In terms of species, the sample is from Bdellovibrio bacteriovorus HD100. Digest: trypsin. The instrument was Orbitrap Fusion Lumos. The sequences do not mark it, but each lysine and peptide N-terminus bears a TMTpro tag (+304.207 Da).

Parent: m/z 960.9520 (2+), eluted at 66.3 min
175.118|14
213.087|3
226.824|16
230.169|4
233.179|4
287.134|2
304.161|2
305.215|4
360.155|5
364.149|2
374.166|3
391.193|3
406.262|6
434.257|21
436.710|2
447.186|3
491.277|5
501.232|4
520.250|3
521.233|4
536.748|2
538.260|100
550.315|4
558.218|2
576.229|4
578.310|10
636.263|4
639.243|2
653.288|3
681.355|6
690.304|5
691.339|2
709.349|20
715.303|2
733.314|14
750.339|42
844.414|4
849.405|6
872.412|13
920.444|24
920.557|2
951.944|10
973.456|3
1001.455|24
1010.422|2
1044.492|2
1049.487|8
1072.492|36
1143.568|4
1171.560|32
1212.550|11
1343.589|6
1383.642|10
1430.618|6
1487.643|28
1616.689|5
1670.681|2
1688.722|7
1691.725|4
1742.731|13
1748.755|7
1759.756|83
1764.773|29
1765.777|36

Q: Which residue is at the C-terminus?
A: Arginine [R].

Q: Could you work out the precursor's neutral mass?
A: Multiplying (m/z − 1.00728) by 2 gives a neutral mass of 1919.889 Da.

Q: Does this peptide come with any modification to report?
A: No, there is none to report.

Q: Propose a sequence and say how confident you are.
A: EGSMYEAVPDFSER
Reliability: almost certain

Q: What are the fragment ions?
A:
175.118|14 y1
213.087|3 int PD
226.824|16 unassigned
230.169|4 unassigned
233.179|4 unassigned
287.134|2 y2-NH3
304.161|2 y2
305.215|4 whole tag
360.155|5 int PDF
364.149|2 int YEA
374.166|3 y3-NH3
391.193|3 y3
406.262|6 a1
434.257|21 b1
436.710|2 unassigned
447.186|3 int PDFS
491.277|5 b2
501.232|4 unassigned
520.250|3 y4-H2O
521.233|4 y4-NH3
536.748|2 unassigned
538.260|100 y4
550.315|4 a3
558.218|2 unassigned
576.229|4 int PDFSE
578.310|10 b3
636.263|4 y5-NH3
639.243|2 unassigned
653.288|3 y5
681.355|6 a4
690.304|5 unassigned
691.339|2 b4-H2O
709.349|20 b4
715.303|2 unassigned
733.314|14 y6-NH3
750.339|42 y6
844.414|4 a5
849.405|6 y7
872.412|13 b5
920.444|24 y8
920.557|2 unassigned
951.944|10 precursor-H2O^2
973.456|3 a6
1001.455|24 b6
1010.422|2 unassigned
1044.492|2 a7
1049.487|8 y9
1072.492|36 b7
1143.568|4 a8
1171.560|32 b8
1212.550|11 y10
1343.589|6 y11
1383.642|10 b10
1430.618|6 y12
1487.643|28 y13
1616.689|5 unassigned
1670.681|2 unassigned
1688.722|7 unassigned
1691.725|4 unassigned
1742.731|13 unassigned
1748.755|7 unassigned
1759.756|83 unassigned
1764.773|29 unassigned
1765.777|36 unassigned

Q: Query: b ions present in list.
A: b1, b2, b3, b4, b5, b6, b7, b8 and b10.

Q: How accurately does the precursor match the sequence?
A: -0.1 ppm, based on a calculated m/z of 960.9521.

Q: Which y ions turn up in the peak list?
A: y1, y2, y3, y4, y5, y6, y7, y8, y9, y10, y11, y12 and y13.